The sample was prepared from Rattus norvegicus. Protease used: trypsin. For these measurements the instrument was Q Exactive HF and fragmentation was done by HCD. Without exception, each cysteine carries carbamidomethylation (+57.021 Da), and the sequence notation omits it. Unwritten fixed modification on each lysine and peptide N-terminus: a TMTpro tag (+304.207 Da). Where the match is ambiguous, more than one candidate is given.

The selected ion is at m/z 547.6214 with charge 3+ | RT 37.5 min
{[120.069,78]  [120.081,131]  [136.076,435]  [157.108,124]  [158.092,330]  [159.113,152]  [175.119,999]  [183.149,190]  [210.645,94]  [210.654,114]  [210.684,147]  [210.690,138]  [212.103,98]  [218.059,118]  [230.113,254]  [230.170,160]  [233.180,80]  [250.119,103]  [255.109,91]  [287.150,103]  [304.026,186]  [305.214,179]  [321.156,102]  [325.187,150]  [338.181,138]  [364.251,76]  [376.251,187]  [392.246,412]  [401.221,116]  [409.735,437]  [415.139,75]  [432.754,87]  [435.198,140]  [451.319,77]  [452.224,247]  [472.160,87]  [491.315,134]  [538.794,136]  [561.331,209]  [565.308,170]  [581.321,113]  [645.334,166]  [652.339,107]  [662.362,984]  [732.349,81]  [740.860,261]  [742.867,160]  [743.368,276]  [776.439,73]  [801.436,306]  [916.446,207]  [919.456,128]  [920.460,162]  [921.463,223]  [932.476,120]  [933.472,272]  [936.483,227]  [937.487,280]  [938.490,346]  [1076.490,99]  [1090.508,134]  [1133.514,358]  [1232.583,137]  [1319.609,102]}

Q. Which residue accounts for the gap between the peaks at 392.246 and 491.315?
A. The gap is 99.069, which matches valine (V), residue mass 99.068.

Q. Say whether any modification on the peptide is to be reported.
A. Nope.

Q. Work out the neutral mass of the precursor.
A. Evaluating 3 × (m/z − 1.00728) gives 1639.842 Da.

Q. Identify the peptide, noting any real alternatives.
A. SVGCDRPINYR
Est. probability: 99%

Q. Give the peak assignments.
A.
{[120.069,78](n/a)  [120.081,131](n/a)  [136.076,435](immonium Y)  [157.108,124](y1-H2O)  [158.092,330](y1-NH3)  [159.113,152](n/a)  [175.119,999](y1)  [183.149,190](n/a)  [210.645,94](n/a)  [210.654,114](n/a)  [210.684,147](n/a)  [210.690,138](n/a)  [212.103,98](n/a)  [218.059,118](internal-GC)  [230.113,254](n/a)  [230.170,160](n/a)  [233.180,80](n/a)  [250.119,103](n/a)  [255.109,91](n/a)  [287.150,103](n/a)  [304.026,186](n/a)  [305.214,179](tag ion)  [321.156,102](y2-NH3)  [325.187,150](internal-PIN)  [338.181,138](y2)  [364.251,76](a1)  [376.251,187](n/a)  [392.246,412](b1)  [401.221,116](y6-NH3²⁺)  [409.735,437](y6²⁺)  [415.139,75](n/a)  [432.754,87](n/a)  [435.198,140](y3-NH3)  [451.319,77](n/a)  [452.224,247](y3)  [472.160,87](n/a)  [491.315,134](b2)  [538.794,136](n/a)  [561.331,209](n/a)  [565.308,170](y4)  [581.321,113](n/a)  [645.334,166](y5-NH3)  [652.339,107](b9²⁺)  [662.362,984](y5)  [732.349,81](n/a)  [740.860,261](n/a)  [742.867,160](n/a)  [743.368,276](n/a)  [776.439,73](n/a)  [801.436,306](y6-NH3)  [916.446,207](n/a)  [919.456,128](n/a)  [920.460,162](n/a)  [921.463,223](n/a)  [932.476,120](n/a)  [933.472,272](n/a)  [936.483,227](n/a)  [937.487,280](n/a)  [938.490,346](n/a)  [1076.490,99](y8-NH3)  [1090.508,134](n/a)  [1133.514,358](y9-NH3)  [1232.583,137](y10-NH3)  [1319.609,102](n/a)}

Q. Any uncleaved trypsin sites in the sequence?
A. Count: 0.

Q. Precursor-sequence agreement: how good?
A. Theory gives m/z 547.6214; the error is then -0.1 ppm.